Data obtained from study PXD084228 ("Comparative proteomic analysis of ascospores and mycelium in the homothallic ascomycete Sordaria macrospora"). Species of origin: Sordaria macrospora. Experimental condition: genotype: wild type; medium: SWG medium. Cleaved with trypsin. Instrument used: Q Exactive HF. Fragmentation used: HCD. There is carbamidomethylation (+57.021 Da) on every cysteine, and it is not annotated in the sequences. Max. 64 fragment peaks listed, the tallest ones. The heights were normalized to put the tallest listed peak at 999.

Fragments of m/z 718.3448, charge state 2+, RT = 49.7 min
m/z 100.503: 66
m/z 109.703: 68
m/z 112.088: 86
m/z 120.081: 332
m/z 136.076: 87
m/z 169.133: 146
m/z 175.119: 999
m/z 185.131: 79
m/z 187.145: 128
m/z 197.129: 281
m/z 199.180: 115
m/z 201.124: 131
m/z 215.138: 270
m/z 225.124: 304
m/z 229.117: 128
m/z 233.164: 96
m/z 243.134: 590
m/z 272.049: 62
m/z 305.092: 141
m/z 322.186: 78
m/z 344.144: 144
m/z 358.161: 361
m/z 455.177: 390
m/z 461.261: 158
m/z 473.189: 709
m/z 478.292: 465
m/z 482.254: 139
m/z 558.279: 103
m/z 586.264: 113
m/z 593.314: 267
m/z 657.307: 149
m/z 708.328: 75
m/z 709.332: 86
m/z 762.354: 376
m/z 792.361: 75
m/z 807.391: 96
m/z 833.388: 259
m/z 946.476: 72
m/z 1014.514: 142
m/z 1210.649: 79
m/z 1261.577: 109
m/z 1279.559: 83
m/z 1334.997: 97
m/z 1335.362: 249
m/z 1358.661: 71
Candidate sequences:
  (fo)-TLDDLAADDFRR | probable
Modified residues: formylation on the N-terminus | Elemental formula: C60H94N18O23 | Precursor error: +0.8 ppm | Share of listed intensity explained: 76% | Cleavages seen: 9 of 11 | Observed mass: 1434.675 Da
Assignments:
m/z 100.503: 66 unknown
m/z 109.703: 68 unknown
m/z 112.088: 86 imm(R-NH3)
m/z 120.081: 332 imm(F)
m/z 136.076: 87 unknown
m/z 169.133: 146 unknown
m/z 175.119: 999 y1
m/z 185.131: 79 LA internal
m/z 187.145: 128 unknown
m/z 197.129: 281 unknown
m/z 199.180: 115 unknown
m/z 201.124: 131 LD-CO internal
m/z 215.138: 270 a2
m/z 225.124: 304 b2-H2O
m/z 229.117: 128 LD internal
m/z 233.164: 96 unknown
m/z 243.134: 590 b2
m/z 272.049: 62 unknown
m/z 305.092: 141 unknown
m/z 322.186: 78 unknown
m/z 344.144: 144 LDD internal
m/z 358.161: 361 b3
m/z 455.177: 390 b4-H2O
m/z 461.261: 158 y3-NH3
m/z 473.189: 709 b4
m/z 478.292: 465 y3
m/z 482.254: 139 y8++
m/z 558.279: 103 a5
m/z 586.264: 113 b5
m/z 593.314: 267 y4
m/z 657.307: 149 b6
m/z 708.328: 75 y5
m/z 709.332: 86 parent-H2O++
m/z 762.354: 376 y6-NH3
m/z 792.361: 75 unknown
m/z 807.391: 96 unknown
m/z 833.388: 259 y7-NH3
m/z 946.476: 72 y8-NH3
m/z 1014.514: 142 unknown
m/z 1210.649: 79 unknown
m/z 1261.577: 109 b11
m/z 1279.559: 83 unknown
m/z 1334.997: 97 unknown
m/z 1335.362: 249 unknown
m/z 1358.661: 71 unknown